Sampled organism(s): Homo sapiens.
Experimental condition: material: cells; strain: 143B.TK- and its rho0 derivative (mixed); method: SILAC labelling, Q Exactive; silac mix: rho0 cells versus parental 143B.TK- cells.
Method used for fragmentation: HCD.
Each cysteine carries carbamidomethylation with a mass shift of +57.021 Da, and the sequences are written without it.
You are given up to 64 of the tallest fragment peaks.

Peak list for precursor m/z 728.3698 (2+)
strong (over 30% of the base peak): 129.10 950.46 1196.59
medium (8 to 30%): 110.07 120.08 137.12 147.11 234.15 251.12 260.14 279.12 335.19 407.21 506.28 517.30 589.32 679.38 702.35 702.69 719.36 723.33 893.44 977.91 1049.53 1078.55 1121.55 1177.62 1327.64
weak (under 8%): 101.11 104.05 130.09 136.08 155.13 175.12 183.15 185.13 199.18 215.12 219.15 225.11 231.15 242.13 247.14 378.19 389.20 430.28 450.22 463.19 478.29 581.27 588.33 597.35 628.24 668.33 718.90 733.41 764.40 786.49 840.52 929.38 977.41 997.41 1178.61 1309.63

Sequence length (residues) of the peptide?
13 residues.

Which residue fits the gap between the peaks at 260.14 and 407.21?
For a gap of 147.07, the match is phenylalanine (F), with residue mass 147.07.

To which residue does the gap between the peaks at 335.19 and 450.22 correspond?
Observed difference: 115.03. Matching residue: aspartate (D). Residue mass: 115.03.

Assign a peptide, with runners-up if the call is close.
KMFVGGLSWDTSK (0.99)

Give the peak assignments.
101.11 [a1], 104.05 [Imm-M], 120.08 [Imm-F], 129.10 [y1-H2O], 130.09 [y1-NH3], 147.11 [y1], 219.15 [internal FV-CO], 234.15 [y2], 242.13 [b2-H2O], 247.14 [internal FV], 251.12 [internal MF-CO], 260.14 [b2], 279.12 [internal MF], 335.19 [y3], 378.19 [internal MFV], 389.20 [b3-H2O], 407.21 [b3], 450.22 [y4], 478.29 [a4], 506.28 [b4], 719.36 [precursor-H2O^2], 723.33 [y6], 733.41 [b7], 893.44 [y8], 950.46 [y9], 1049.53 [y10], 1121.55 [b10], 1196.59 [y11], 1309.63 [b12], 1327.64 [y12]

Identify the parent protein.
Heterogeneous nuclear ribonucleoprotein A/B (HNRNPAB, Q99729), residues 70 to 82.